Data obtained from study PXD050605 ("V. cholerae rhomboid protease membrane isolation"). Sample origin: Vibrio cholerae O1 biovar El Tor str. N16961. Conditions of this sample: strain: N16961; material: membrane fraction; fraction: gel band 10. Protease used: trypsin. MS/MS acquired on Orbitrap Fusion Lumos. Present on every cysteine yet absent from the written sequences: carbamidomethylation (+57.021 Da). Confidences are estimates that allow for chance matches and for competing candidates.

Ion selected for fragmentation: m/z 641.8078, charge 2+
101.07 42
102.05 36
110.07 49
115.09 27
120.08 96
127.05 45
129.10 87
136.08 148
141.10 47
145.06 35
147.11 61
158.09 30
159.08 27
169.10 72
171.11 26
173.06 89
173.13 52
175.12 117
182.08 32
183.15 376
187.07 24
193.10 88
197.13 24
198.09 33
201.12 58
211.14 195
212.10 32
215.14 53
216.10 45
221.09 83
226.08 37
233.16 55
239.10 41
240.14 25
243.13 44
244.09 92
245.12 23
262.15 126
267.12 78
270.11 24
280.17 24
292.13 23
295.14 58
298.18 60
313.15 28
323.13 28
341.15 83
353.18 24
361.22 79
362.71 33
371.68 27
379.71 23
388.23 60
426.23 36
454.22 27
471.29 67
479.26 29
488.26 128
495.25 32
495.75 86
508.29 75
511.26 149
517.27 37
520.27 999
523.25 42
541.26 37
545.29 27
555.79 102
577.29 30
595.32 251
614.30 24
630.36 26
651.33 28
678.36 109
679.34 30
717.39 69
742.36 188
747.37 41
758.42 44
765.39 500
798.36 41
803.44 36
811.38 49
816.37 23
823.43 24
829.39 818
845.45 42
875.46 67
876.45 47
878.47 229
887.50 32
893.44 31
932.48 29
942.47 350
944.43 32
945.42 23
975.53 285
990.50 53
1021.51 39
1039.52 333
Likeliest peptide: GDAPLSM[Oxidation]SFVSR (prob. 99%)
Elemental formula: C54H87N15O19S; Calculated monoisotopic mass: 1281.6023 Da; Mass error: -1.0 ppm; Backbone bonds with an ion: 10 of 11; Organism: Vibrio cholerae; Neutral mass: 1281.601 Da
Peak labels: 120.08 (imm. F), 141.10 (int AP-28), 145.06 (a2), 158.09 (y1-17), 159.08 (int DA-28), 169.10 (int AP), 173.06 (b2), 173.13 (int LS-28), 175.12 (y1), 183.15 (int PL-28), 187.07 (int DA), 201.12 (int LS), 211.14 (int PL), 216.10 (a3), 226.08 (b3-18), 244.09 (b3), 245.12 (y2-17), 262.15 (y2), 280.17 (int PLS-18), 298.18 (int PLS), 313.15 (a4), 323.13 (b4-18), 341.15 (b4), 361.22 (y3), 371.68 (y6^2), 426.23 (a5), 454.22 (b5), 488.26 (y9-64^2), 508.29 (y4), 511.26 (y9-18^2), 520.27 (y9^2), 523.25 (b6-18), 541.26 (b6), 555.79 (y10^2), 595.32 (y5), 678.36 (y6-64), 742.36 (y6), 765.39 (y7-64), 811.38 (y7-18), 829.39 (y7), 878.47 (y8-64), 942.47 (y8), 975.53 (y9-64), 1021.51 (y9-18), 1039.52 (y9)